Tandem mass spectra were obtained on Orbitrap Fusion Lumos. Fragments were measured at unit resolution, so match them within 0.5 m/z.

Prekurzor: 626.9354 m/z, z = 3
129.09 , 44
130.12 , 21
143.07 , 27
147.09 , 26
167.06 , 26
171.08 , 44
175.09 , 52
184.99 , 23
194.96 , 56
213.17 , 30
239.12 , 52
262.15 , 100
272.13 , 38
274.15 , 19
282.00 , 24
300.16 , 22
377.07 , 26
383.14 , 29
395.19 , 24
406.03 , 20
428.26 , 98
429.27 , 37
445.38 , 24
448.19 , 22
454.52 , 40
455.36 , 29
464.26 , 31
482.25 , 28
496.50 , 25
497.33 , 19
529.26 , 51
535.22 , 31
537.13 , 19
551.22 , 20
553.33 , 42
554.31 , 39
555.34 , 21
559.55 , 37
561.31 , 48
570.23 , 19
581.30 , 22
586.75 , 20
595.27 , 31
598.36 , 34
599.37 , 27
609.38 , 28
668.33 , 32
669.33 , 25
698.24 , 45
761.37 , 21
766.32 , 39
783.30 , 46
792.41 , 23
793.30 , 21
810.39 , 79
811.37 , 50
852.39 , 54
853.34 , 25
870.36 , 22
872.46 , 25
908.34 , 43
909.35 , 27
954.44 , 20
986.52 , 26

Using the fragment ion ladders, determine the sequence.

The precursor ion (m/z 626.9354, charge 3+) has a neutral mass of 1877.784 Da.

In the y series, reading runs from the C-terminus and begins at water plus a proton (19.018):
y1 175.09: +156.07 = R
y2 274.15: +99.06 = V
y4 428.26: +154.11 = a gap, perhaps G + P
y? 595.27: +167.01 = an unassigned stretch
y? 811.37: +216.10 = a gap, perhaps C + L/I, or D + T, or E + S
y? 908.34: +96.97 = P
Gap from the last y ion to MH+: 970.45 = an unassigned stretch

From the N-terminus, the b series, with one proton (1.007) as its origin:
b2 194.96: +193.95 = a gap, perhaps G + H, or P + P
b3 282.00: +87.04 = S
b4 395.19: +113.19 = L/I
b5 482.25: +87.06 = S
b6 553.33: +71.08 = A
b7 668.33: +115.00 = D
b8 783.30: +114.97 = D
b9 870.36: +87.06 = S

Given the precursor mass, the b ion at 870.36 and the y ion at 908.34 break bonds that are 101.10 apart: T

Result: (193.95 Da)SLSADDSTP(216.10 Da)(167.01 Da)(154.11 Da)VR, incomplete where a mass is shown. Any L could be I.

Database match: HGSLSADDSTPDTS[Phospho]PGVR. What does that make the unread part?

193.95 = HG (calculated 194.080)
216.10 = DT (calculated 216.075)
167.01 = S[Phospho] (calculated 166.998)
154.11 = PG (calculated 154.074)
Whole peptide: calculated 1877.779 Da, measured 1877.784.

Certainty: 98%
Annotated peaks: a2 (167.06); y1 (175.09); b2 (194.96); y2 (274.15); b3 (282.00); b4 (395.19); y4 (428.26); y4 isotope (429.27); b5 (482.25); b11^2+ or b6-H2O (535.22); b6 (553.33); y5 (595.27); y6-H3PO4 (598.36); b7 (668.33); b8 (783.30); y8-H3PO4 (810.39); y7 (811.37); b9 (870.36); y8 (908.34); y8 isotope (909.35)